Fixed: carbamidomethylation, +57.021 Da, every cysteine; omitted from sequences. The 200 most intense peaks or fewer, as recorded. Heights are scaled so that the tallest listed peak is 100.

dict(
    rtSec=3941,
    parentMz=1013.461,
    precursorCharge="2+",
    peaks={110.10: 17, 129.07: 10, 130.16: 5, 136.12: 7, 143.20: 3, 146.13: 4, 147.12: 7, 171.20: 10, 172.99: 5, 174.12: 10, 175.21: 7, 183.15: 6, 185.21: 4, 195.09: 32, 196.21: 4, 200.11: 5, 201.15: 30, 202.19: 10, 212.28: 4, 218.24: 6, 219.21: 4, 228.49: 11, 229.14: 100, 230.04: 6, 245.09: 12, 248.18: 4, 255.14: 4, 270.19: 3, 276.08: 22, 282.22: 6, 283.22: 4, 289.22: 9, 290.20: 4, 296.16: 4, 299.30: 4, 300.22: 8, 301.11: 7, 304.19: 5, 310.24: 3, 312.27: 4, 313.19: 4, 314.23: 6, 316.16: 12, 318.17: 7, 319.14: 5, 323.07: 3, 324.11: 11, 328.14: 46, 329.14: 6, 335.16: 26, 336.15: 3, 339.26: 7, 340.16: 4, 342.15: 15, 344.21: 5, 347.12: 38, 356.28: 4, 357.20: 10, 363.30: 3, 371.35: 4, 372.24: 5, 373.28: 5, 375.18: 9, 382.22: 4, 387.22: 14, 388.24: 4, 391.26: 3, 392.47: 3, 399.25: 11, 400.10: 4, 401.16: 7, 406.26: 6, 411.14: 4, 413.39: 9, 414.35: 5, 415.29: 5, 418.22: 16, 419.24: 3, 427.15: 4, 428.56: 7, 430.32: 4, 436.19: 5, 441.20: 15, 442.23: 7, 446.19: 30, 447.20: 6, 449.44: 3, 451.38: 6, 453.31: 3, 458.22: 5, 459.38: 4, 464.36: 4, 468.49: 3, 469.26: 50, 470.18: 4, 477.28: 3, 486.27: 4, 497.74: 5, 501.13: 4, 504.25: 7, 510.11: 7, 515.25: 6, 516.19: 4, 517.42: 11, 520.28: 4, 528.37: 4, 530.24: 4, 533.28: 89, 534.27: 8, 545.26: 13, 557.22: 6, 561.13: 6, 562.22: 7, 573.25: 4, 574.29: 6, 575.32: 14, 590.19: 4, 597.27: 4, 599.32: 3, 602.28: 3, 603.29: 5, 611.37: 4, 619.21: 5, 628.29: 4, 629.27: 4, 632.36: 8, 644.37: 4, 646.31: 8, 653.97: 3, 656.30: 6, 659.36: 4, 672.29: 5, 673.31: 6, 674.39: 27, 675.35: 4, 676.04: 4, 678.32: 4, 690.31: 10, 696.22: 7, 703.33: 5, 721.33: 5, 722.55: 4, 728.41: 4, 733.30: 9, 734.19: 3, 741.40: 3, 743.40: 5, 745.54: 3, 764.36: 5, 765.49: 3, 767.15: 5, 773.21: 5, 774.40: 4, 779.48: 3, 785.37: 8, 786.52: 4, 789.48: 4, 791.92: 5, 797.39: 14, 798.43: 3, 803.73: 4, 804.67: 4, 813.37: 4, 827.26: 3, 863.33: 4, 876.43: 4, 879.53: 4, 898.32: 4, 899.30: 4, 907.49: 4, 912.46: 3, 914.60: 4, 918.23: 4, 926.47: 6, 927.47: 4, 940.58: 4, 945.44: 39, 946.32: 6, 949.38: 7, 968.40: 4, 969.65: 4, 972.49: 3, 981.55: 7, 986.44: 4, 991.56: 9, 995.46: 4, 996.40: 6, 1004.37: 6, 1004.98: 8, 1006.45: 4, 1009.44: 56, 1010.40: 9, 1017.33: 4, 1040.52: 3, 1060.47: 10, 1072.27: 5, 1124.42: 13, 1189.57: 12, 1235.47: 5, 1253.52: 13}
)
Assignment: VEVAGW[Dioxidation]VEDPDTYPM[Oxidation]AAK (90%)
Calculated monoisotopic mass: 2024.9037 Da; Share of listed intensity explained: 31%; Order not shown by the fragments: V1-E2, G5-W6, T12-Y13
Fragment assignments:
129.07	y1-H2O
136.12	imm. Y
147.12	y1
201.15	a2 or y2-NH3
218.24	y2
229.14	b2
289.22	y3
300.22	a3
310.24	b3-H2O
328.14	b3
399.25	b4
418.22	y4-H2O
436.19	y4
533.28	y5
534.27	y5 13C
646.31	a6
656.30	b6-H2O
674.39	b6
675.35	b6 13C
797.39	y7
798.43	y7 13C
912.46	y8
1009.44	y9
1010.40	y9 13C
1124.42	y10
1253.52	y11

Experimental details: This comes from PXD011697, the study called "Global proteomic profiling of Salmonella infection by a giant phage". Sample origin: Salmonella phage SPN3US. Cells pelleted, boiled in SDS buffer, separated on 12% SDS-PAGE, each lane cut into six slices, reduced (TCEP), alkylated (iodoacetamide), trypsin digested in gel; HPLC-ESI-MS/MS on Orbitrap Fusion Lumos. Enzyme used for proteolysis: trypsin. Spectra from Orbitrap Fusion Lumos. Fragment m/z values are accurate only to about 0.5.